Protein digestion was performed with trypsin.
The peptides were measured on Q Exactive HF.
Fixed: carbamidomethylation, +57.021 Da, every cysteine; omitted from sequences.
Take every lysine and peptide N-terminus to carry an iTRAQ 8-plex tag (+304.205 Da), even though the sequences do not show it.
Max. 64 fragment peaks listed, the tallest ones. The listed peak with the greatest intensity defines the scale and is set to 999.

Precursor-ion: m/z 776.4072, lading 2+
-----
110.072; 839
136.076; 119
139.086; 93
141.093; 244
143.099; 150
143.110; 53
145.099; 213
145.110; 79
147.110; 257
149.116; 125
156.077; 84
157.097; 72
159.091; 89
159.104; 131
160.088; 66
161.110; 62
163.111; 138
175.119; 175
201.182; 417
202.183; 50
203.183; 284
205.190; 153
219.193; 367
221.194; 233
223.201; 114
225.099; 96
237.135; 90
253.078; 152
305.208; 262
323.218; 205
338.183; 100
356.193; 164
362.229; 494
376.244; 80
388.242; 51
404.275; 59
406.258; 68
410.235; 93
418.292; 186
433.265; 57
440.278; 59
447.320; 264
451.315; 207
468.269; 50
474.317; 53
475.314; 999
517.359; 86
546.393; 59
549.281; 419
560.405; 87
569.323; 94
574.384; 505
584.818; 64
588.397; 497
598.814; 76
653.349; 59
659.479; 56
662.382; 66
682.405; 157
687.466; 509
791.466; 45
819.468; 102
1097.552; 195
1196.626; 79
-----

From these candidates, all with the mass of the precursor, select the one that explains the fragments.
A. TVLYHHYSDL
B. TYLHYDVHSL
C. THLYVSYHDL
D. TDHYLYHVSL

Answer: B (TYLHYDVHSL). b and y ion matches: 2 for A, 9 for B, 4 for C and 3 for D.

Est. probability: 0.98
Interpreted peaks:
y3: 356.193
b1: 406.258
b2: 569.323
b3: 682.405
b4: 819.468
b6: 1097.552
b6++: 549.281
b7: 1196.626
b7++: 598.814
y3-H2O: 338.183
a4: 791.466
imm. H: 110.072
imm. Y: 136.076